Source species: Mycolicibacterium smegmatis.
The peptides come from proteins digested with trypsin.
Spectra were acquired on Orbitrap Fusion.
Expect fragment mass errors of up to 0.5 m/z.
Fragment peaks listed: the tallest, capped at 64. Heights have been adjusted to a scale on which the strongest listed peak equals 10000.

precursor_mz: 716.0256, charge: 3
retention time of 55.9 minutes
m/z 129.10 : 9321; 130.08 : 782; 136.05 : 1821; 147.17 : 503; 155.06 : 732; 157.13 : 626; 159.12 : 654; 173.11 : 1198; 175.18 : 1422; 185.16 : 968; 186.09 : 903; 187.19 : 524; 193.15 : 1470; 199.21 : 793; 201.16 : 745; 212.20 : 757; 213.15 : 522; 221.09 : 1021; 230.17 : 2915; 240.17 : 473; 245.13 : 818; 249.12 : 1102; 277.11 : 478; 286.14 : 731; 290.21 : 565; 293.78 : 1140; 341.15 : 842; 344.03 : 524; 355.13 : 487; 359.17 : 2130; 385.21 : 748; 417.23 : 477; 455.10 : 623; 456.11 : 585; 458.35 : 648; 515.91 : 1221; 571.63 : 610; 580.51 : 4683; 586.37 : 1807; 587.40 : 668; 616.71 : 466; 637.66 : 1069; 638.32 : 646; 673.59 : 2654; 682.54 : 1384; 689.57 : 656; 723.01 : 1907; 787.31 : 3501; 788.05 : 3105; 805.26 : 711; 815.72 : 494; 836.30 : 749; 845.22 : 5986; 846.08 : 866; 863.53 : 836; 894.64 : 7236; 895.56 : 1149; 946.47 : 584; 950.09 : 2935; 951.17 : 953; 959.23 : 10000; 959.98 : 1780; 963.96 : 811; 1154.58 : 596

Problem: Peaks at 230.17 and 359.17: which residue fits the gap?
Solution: That is a gap of 129.00, so it matches glutamate (E) (residue mass 129.04).

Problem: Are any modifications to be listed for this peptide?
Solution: No, nothing to report.

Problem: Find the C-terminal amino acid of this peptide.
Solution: The residue is arginine (R).

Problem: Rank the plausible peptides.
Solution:
1. TKEVDEVADESLEDLAARR, probability 0.99

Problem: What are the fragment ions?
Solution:
175.18	y1
586.37	y5
293.78	y5++
515.91	y9++
580.51	y10++
637.66	y11++
673.59	y12++
723.01	y13++
787.31	y14++
845.22	y15++
894.64	y16++
959.23	y17++
682.54	y18+++
230.17	b2
359.17	b3
458.35	b4
157.13	y1-H2O
385.21	y3-NH3
950.09	y17-H2O++
212.20	b2-H2O
341.15	b3-H2O
587.40	y5 isotope